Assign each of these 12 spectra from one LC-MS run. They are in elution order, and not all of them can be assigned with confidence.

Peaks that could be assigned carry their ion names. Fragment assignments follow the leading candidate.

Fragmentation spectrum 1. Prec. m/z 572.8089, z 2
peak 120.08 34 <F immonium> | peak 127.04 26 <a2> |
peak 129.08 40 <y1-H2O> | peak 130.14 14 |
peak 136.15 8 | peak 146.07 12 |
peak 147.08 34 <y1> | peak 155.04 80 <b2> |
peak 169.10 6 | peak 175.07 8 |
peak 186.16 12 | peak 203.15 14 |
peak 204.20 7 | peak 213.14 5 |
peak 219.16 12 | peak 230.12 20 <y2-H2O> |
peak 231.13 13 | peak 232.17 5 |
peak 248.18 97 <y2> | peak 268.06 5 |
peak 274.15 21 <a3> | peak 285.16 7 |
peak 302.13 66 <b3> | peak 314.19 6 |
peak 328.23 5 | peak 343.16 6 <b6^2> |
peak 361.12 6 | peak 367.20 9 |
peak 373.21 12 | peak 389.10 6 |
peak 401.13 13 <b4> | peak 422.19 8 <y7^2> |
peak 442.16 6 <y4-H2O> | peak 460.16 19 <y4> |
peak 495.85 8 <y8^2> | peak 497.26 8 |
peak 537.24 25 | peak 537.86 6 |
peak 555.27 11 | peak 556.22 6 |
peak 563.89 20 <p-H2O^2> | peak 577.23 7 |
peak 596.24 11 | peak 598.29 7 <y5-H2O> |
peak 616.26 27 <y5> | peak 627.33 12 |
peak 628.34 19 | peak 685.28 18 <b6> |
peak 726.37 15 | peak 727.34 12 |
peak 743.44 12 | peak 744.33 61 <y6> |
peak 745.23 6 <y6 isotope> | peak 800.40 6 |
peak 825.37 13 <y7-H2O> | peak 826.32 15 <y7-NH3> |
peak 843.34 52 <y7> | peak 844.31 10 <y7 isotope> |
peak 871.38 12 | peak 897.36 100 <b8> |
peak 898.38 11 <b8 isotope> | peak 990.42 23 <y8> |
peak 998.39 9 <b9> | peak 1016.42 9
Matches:
1. (+26)-AGFVQRPDTK (85%)
Modifications: an acetaldehyde adduct on the N-terminus | Bonds covered: 7 of 9 | Organism: Salmonella phage | Measured neutral mass: 1143.603 Da

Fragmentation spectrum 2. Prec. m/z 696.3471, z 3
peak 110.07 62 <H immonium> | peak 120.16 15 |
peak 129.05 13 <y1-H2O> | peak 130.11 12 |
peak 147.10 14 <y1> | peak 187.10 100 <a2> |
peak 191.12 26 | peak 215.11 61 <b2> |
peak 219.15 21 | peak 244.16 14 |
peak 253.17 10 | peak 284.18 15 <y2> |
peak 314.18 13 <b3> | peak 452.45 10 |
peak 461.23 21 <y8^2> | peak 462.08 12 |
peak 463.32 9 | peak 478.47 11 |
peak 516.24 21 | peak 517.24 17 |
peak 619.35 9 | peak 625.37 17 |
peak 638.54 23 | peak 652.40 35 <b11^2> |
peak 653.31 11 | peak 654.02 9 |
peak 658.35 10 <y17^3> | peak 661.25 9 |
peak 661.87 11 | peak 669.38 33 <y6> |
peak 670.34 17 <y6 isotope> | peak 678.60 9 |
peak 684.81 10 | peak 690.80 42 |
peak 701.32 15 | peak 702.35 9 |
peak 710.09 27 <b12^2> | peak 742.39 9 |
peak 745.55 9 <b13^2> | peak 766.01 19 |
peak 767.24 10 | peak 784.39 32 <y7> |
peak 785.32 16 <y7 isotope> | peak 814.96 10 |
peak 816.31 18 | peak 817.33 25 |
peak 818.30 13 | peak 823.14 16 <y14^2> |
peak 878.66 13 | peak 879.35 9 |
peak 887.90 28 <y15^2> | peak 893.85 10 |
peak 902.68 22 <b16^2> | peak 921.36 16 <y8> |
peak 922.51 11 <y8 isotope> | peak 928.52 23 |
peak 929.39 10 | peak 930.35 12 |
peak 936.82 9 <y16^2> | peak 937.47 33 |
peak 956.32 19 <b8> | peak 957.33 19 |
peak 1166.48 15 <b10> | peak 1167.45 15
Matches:
1. DVVEDNRQPLHN(deam)ALSNHK (65%)
2. DVVEDNRQPLHNALSN(deam)HK (30%)
Organism: Salmonella phage | Measured neutral mass: 2086.019 Da

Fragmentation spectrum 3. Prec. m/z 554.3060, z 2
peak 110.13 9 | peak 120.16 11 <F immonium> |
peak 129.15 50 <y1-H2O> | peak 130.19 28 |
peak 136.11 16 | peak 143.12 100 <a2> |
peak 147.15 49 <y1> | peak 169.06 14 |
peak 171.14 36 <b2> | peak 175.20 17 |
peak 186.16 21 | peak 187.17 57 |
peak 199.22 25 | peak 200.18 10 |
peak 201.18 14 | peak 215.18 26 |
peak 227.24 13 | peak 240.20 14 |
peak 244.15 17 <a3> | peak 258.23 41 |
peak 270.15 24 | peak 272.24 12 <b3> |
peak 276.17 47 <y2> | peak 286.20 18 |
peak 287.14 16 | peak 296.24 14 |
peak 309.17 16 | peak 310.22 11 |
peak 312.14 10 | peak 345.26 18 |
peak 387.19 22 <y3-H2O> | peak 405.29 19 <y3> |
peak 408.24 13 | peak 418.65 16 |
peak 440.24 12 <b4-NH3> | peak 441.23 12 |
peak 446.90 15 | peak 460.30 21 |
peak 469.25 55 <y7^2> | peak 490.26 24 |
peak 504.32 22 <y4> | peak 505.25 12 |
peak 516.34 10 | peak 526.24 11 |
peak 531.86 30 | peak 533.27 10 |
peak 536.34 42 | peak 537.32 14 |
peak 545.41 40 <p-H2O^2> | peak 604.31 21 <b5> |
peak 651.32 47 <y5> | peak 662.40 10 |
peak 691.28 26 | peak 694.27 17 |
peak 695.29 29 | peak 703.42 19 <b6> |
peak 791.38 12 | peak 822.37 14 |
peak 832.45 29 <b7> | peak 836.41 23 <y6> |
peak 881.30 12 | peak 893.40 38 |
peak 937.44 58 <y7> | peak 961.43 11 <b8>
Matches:
1. GITK(cam)FVEEK (75%)
Measured neutral mass: 1106.597 Da

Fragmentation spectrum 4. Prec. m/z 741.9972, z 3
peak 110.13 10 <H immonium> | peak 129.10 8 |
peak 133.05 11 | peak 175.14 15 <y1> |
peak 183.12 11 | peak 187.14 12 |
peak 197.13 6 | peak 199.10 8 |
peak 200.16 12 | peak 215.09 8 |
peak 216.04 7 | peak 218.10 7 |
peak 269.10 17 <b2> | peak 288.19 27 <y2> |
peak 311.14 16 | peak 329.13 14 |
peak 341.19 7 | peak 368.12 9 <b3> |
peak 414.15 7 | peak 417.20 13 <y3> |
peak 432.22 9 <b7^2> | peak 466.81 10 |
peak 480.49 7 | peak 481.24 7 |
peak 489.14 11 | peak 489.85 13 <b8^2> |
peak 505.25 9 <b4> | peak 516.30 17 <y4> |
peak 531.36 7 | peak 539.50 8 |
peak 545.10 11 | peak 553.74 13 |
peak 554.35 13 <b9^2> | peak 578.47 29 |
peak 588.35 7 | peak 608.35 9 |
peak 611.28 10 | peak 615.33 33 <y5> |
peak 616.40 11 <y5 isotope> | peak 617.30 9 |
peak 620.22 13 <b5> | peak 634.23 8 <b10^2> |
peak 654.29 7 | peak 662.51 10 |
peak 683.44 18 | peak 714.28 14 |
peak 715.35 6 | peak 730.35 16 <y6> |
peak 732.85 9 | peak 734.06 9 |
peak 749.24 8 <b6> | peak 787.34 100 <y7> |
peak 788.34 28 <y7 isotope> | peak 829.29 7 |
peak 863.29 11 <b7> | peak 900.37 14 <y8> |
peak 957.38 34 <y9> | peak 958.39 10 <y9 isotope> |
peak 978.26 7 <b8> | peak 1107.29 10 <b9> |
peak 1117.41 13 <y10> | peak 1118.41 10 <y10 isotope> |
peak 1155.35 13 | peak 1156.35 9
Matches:
1. MHVHDENN(deam)EC(cam)GIGDVVEIR (90%)
2. MHVHDEN(deam)NEC(cam)GIGDVVEIR (5%)
Modifications: deamidation on N8 and carbamidomethylation on C10 | Bonds covered: 17 of 18 | Measured neutral mass: 2222.970 Da

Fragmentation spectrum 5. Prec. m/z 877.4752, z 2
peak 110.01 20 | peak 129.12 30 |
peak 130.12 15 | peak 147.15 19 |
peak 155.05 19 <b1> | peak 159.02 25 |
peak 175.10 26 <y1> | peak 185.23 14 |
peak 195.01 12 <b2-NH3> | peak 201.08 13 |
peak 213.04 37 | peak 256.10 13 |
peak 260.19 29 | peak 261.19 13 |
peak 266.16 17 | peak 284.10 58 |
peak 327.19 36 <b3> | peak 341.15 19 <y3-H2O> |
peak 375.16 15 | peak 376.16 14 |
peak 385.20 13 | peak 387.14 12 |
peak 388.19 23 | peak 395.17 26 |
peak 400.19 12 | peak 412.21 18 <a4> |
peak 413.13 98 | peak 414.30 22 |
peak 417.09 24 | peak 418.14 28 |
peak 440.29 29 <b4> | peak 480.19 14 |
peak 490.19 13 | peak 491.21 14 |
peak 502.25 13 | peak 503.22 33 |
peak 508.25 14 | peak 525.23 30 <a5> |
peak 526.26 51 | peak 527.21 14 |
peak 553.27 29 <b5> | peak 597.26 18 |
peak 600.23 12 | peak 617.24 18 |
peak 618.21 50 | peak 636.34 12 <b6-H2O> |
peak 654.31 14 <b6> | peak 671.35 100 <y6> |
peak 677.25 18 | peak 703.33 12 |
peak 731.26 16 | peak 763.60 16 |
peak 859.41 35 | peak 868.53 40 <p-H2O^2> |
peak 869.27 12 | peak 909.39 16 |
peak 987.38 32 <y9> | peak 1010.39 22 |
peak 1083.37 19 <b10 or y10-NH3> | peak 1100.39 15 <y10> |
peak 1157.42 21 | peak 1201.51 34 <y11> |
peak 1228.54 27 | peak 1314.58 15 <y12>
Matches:
1. (+26)-KGDIITLSNDPTNLAR (35%)
Measured neutral mass: 1752.936 Da

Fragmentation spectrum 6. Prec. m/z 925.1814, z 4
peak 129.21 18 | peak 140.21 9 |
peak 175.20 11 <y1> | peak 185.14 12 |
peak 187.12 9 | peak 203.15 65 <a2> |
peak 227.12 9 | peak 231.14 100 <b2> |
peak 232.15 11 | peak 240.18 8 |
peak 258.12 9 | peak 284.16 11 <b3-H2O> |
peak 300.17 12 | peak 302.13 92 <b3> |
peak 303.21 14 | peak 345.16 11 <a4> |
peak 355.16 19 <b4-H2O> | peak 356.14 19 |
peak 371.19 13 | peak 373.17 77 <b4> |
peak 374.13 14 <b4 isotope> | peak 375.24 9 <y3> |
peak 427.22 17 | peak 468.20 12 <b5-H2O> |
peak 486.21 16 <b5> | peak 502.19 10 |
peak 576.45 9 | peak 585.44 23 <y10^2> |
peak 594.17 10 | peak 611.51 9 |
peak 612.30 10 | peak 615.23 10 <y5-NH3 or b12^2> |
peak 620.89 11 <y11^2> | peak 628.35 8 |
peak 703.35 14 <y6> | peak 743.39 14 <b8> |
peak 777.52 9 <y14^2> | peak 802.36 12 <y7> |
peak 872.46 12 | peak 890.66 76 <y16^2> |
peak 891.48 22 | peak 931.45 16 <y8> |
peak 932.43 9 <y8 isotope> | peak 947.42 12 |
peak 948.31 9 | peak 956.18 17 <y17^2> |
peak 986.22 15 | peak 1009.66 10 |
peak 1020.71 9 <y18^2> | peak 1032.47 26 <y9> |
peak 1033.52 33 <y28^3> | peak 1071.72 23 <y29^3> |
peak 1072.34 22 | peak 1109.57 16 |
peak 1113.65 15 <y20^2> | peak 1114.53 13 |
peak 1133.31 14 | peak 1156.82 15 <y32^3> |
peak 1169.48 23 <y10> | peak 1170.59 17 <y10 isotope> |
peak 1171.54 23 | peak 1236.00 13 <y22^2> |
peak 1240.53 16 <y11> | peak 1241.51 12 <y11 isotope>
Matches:
1. TEAAIDAADEKIEN(deam)GEEMPEEAIAHTEVAQESIR (90%)
2. TEAAIDAADEKIENGEEMPEEAIAHTEVAQESIR via the M+1 peak (5%)
Modifications: deamidation on N14 | Bonds covered: 20 of 33 | Organism: Salmonella phage | Measured neutral mass: 3696.696 Da

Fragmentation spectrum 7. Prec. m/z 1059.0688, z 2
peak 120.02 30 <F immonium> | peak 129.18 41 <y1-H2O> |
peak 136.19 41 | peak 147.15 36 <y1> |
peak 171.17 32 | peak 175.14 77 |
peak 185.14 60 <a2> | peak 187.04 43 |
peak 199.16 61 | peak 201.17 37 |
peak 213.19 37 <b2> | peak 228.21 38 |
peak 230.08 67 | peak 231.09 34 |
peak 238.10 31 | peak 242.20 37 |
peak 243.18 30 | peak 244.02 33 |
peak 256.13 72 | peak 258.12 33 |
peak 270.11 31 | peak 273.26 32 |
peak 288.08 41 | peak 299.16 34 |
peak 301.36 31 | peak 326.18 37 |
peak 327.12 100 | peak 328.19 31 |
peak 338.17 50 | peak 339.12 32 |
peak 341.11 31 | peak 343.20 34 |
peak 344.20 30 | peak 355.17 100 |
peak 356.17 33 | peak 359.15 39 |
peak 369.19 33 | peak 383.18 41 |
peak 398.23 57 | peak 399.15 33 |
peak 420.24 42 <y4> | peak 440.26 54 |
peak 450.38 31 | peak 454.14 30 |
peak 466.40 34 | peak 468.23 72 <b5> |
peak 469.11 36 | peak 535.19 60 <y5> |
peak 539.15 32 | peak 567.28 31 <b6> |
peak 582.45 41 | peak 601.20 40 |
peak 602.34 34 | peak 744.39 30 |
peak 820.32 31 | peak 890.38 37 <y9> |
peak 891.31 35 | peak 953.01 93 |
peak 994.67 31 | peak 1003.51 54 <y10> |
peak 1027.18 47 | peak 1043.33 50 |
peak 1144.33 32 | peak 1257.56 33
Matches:
1. LVPTGVLGTFQLANAVDGSEK via the M+1 peak (90%)
Modifications: none | Bonds covered: 8 of 20 | Organism: Salmonella phage | Measured neutral mass: 2116.123 Da (M+1 peak)

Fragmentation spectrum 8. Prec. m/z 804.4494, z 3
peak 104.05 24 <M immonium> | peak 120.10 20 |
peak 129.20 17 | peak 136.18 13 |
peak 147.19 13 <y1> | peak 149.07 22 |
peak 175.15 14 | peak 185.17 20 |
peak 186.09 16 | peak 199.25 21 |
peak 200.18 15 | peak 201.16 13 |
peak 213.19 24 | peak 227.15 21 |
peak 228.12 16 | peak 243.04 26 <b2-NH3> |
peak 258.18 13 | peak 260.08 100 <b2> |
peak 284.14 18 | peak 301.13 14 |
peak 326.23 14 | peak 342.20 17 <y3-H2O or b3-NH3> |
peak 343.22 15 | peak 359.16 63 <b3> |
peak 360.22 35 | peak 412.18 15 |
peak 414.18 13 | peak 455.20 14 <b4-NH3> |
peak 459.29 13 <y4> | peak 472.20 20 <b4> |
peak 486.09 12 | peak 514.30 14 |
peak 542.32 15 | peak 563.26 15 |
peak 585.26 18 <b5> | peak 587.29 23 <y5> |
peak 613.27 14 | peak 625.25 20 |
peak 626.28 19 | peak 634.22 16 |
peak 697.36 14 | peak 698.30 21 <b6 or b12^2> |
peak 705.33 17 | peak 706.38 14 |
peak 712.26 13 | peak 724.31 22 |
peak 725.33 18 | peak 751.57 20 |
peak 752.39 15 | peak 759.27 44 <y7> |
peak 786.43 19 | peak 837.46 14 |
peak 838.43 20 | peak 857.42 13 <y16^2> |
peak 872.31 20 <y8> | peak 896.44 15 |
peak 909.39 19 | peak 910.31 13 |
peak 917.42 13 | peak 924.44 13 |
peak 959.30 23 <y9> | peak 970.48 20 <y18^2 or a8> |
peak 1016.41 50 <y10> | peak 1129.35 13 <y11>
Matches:
1. MQVILLDK(cam)VANLGSLGDQVNVK (70%)
Measured neutral mass: 2410.326 Da

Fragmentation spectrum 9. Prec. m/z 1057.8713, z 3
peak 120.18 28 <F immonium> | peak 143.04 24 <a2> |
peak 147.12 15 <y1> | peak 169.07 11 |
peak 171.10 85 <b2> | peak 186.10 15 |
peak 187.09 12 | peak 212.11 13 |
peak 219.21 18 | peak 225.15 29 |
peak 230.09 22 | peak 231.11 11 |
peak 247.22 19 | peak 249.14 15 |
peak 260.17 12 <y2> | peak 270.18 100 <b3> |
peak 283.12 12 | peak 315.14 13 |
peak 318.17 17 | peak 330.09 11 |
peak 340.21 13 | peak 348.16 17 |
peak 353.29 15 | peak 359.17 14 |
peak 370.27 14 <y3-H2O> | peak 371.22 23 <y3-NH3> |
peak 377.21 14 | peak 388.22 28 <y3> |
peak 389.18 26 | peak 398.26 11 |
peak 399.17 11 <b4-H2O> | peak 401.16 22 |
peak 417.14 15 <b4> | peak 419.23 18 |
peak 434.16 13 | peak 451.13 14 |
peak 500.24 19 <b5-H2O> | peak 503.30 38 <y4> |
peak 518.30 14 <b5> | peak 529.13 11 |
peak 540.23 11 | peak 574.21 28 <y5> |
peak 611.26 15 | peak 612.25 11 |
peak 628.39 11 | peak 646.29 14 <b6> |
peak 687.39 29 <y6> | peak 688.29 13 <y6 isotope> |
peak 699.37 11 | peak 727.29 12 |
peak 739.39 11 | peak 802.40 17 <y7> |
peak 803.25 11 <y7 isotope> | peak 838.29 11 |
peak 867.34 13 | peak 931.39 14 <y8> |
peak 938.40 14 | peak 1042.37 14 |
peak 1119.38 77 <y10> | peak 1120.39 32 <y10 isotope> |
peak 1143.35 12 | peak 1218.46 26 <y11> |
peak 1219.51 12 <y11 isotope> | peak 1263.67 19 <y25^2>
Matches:
1. VAVFTQGPNAEAAK(cam)AAGAELVGMEDLADQIK (30%)
2. VAVFTQGPNAE(cam)AAKAAGAELVGMEDLADQIK (5%)
Measured neutral mass: 3170.592 Da

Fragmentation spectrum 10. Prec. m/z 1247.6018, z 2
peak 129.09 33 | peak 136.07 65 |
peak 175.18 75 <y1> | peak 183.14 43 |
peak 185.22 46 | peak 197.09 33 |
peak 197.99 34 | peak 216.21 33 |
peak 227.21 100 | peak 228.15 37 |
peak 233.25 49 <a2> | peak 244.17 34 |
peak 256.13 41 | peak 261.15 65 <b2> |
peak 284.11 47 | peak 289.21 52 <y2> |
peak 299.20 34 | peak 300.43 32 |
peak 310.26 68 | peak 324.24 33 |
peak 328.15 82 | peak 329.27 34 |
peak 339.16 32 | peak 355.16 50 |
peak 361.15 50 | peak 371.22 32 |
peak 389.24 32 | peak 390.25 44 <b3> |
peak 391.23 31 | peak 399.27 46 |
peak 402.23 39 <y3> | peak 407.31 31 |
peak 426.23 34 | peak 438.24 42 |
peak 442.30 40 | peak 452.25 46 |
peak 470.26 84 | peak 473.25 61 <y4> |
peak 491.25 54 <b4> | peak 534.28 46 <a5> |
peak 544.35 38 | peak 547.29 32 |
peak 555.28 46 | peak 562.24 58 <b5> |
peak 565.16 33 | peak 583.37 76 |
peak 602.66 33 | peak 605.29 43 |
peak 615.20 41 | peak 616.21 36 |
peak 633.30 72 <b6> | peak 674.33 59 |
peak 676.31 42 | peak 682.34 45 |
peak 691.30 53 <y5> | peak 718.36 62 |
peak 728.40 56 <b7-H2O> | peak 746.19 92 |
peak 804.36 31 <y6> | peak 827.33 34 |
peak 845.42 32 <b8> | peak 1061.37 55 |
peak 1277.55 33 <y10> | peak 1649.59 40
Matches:
1. YPETAALVADWTDEQIW(diox)ALNR (90%)
Modifications: dioxidation on W17 | Bonds covered: 13 of 20 | Measured neutral mass: 2493.189 Da

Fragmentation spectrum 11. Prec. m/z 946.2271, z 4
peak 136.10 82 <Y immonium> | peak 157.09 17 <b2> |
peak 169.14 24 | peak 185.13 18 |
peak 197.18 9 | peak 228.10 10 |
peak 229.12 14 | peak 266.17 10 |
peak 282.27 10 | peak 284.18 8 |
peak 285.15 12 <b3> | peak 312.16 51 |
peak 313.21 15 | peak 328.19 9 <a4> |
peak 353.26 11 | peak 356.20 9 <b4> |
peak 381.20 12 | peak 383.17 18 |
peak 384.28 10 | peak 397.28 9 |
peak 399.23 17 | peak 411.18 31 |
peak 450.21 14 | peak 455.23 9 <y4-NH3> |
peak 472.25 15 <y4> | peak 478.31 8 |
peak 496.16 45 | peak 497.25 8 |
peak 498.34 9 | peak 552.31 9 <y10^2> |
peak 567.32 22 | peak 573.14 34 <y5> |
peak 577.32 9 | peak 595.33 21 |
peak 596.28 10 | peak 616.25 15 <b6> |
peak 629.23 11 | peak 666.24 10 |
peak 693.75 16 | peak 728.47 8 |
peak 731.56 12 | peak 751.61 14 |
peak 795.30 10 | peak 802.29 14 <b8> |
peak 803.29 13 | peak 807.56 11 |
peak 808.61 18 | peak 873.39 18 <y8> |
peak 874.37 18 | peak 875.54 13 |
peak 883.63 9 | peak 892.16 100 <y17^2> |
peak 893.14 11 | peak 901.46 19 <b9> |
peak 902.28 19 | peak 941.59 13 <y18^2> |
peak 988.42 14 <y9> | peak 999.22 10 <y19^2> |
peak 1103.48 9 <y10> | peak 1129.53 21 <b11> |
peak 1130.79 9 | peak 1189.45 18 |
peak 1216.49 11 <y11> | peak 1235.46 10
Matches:
1. GVQAM(ox)LDAVIDYLPSPVDVPAIN(deam)GILDDGKDTPAER (95%)
Modifications: oxidation on M5 and deamidation on N23 | Bonds covered: 16 of 35 | Measured neutral mass: 3780.879 Da

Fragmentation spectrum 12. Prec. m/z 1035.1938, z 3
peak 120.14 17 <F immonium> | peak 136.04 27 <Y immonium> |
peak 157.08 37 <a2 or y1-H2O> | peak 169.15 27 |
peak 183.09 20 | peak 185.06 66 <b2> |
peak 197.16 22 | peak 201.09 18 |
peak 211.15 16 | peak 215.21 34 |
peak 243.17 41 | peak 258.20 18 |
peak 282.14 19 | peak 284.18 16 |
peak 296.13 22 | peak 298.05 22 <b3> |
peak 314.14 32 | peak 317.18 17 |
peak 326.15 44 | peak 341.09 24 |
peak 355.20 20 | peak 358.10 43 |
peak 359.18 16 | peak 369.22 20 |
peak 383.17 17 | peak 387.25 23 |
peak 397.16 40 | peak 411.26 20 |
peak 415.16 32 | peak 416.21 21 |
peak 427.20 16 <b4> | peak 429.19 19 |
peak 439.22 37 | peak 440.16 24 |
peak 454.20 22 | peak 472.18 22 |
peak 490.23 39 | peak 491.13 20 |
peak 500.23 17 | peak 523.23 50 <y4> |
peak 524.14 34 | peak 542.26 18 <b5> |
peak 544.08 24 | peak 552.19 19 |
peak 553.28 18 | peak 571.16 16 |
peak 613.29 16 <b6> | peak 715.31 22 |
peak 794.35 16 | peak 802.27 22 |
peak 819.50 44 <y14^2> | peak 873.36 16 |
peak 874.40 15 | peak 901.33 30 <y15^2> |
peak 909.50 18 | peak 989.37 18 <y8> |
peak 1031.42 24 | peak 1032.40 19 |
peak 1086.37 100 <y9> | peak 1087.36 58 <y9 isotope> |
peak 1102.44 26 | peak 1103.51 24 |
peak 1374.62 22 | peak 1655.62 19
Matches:
1. AILEDAFETIAEYPVEIIPHTIN(deam)GYQR (85%)
Modifications: deamidation on N23 | Bonds covered: 10 of 26 | Organism: Salmonella phage | Measured neutral mass: 3102.560 Da

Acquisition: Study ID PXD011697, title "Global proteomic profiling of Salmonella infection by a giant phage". Sample from Salmonella phage SPN3US. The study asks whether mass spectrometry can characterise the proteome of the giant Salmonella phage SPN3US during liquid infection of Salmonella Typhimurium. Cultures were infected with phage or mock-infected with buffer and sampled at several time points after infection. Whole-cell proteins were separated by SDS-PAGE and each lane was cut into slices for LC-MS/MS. Experimental condition: material: cells; medium: M9CA medium with glucose. Enzyme used for proteolysis: trypsin. Mass spectrometer used: Orbitrap Fusion Lumos. The fragment scans are low resolution (about ±0.5 m/z).